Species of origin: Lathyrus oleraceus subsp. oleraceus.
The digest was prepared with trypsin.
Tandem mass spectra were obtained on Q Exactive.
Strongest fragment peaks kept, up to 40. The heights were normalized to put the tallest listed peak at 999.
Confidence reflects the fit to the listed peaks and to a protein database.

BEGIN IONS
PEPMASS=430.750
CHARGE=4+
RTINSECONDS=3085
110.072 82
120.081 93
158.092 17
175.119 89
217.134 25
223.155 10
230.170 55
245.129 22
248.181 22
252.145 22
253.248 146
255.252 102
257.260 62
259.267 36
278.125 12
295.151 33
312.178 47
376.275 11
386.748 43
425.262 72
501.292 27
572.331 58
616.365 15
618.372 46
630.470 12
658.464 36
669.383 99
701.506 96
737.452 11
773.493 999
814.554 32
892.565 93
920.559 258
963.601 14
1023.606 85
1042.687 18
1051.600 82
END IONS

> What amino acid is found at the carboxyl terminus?
R (arginine).

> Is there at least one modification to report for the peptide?
Yes, a TMT 6/10/11-plex tag on the N-terminus and a TMT 6/10/11-plex tag on K2.

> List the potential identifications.
1. (+229.16)-AK(+229.16)DFMPFLHR (99%)

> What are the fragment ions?
H immonium at 110.072 | F immonium at 120.081 | y1-NH3 at 158.092 | y1 at 175.119 | internal PF-CO at 217.134 | cleaved tag at 230.170 | internal PF at 245.129 | y2-NH3 at 295.151 | y2 at 312.178 | y3 at 425.262 | y4 at 572.331 | a2 at 630.470 | b2 at 658.464 | y5 at 669.383 | b3 at 773.493 | a4 at 892.565 | b4 at 920.559 | a5 at 1023.606 | b5 at 1051.600

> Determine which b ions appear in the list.
b2, b3, b4 and b5.

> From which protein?
Translin-1 (KIW84_051820, A0A9D5AE82, Pisum sativum), residues 706 to 715 (other genes whose proteins hold it: 3).

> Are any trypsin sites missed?
1, C-terminal to K2.